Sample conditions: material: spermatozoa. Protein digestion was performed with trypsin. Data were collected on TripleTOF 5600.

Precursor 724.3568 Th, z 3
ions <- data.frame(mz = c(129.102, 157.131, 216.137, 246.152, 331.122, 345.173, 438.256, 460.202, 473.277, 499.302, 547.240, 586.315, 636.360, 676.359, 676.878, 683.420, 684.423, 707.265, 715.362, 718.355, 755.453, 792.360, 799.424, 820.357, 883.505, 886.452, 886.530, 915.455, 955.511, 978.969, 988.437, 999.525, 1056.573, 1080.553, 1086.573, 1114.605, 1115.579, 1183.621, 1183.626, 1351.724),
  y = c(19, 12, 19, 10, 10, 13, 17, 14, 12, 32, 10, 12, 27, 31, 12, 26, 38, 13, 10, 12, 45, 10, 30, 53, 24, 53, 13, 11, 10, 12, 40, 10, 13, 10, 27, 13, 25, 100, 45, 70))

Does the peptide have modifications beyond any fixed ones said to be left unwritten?
Yes, this peptide carries carbamidomethylation on C6.

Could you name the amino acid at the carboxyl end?
R (arginine).

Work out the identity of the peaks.
1183.621 y10, 1351.724 y12, 820.357 b7, 886.452 y7, 988.437 b9, 499.302 y4, 676.359 y12++, 799.424 y6, 1086.573 y9, 636.360 y5, 216.137 b2, 460.202 b4, 345.173 b3, 707.265 b6, 718.355 precursor-H2O+++, 547.240 b5, 792.360 a7, 999.525 y8

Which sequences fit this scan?
  SKEDSC[Carbamidomethyl]LPAPSISYHQVPR [almost certain]

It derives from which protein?
Uncharacterized protein (A0A8D0WZD1), residues 695 to 713 (not unique: other genes encoding it, 5).